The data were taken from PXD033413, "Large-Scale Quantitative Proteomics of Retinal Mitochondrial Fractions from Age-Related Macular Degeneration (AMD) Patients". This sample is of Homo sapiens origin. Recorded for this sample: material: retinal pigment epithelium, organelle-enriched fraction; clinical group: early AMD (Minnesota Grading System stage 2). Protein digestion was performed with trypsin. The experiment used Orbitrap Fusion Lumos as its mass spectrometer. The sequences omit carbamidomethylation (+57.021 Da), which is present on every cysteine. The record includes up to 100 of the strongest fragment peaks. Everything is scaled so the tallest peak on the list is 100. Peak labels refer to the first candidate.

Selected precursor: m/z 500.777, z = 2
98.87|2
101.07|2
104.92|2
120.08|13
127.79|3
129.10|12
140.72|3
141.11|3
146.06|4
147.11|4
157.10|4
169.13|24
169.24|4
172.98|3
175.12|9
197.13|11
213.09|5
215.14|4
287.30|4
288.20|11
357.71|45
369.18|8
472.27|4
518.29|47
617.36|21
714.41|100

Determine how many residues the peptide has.
Residues: 8.

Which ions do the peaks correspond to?
146.06 a1, 169.13 int. PV-CO, 175.12 y1, 197.13 int. PV, 288.20 y2, 357.71 y6++, 518.29 y4, 617.36 y5, 714.41 y6

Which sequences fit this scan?
[Acetyl]-MIPVTELR [confident, 99%]

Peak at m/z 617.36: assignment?
The peak at m/z 617.36 is y5: the last 5 residues (VTELR), charge 1+.

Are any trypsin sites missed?
Zero.